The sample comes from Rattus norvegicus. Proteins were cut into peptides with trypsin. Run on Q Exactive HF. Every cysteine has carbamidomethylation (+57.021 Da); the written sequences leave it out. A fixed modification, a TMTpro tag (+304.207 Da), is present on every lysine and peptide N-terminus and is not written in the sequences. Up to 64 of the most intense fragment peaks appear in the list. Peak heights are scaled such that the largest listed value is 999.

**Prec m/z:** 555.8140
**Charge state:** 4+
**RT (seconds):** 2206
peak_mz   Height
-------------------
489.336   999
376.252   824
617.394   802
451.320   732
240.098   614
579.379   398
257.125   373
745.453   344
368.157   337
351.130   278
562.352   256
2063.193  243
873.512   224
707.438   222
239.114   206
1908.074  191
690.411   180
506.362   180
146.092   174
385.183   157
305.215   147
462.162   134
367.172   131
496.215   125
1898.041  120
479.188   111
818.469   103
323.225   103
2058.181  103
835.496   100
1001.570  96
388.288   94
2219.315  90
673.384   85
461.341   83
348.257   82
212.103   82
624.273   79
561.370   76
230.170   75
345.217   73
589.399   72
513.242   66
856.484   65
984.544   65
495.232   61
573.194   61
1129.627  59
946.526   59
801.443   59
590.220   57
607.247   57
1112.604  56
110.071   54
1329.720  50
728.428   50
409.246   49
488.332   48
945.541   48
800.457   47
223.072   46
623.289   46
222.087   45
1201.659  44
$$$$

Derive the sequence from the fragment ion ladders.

Neutral precursor mass: 2219.227 Da, from m/z 555.8140 at charge 4+.

y ladder (C-terminus first), start = water + proton (19.018):
y1 451.320: +432.302 = K(+304.21)
y2 579.379: +128.059 = Q
y3 707.438: +128.059 = Q
y4 835.496: +128.058 = Q
Intact peptide (MH+) less the final y ion: 1384.74 = residues left unassigned

In the b series, reading runs from the N-terminus and begins at a proton (1.007):
b1 376.252: +375.245 = A with the terminal +304.21
b2 489.336: +113.084 = L/I
b3 617.394: +128.058 = Q
b4 745.453: +128.059 = Q
b5 873.512: +128.059 = Q
b6 1001.570: +128.058 = Q
b7 1129.627: +128.057 = Q

From b 1129.627, y 835.496 and the neutral mass: 256.12 = perhaps Q + Q

What the steps support is ALQQQQQ{256.12}QQQK; they leave the rest open. Each L may be isoleucine.

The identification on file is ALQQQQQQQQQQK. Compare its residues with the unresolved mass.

256.12 Da is QQ, whose residues add up to 256.117.
The whole peptide comes to 2219.227 Da, against 2219.227 measured.

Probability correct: 0.99
Assigned peaks: internal-QQ (257.125); intact tag (305.215); a1 (348.257); b1 (376.252); internal-QQQ (385.183); y1 (451.320); a2 (461.341); b2 (489.336); internal-QQQQ (513.242); y2-H2O (561.370); y2-NH3 (562.352); y2 (579.379); a3 (589.399); b3 (617.394); y3-NH3 (690.411); y3 (707.438); b4-NH3 (728.428); b4 (745.453); y4-NH3 (818.469); y4 (835.496); b5-NH3 (856.484); b5 (873.512); y5-NH3 (946.526); b6-NH3 (984.544); b6 (1001.570); b7-NH3 (1112.604); b7 (1129.627)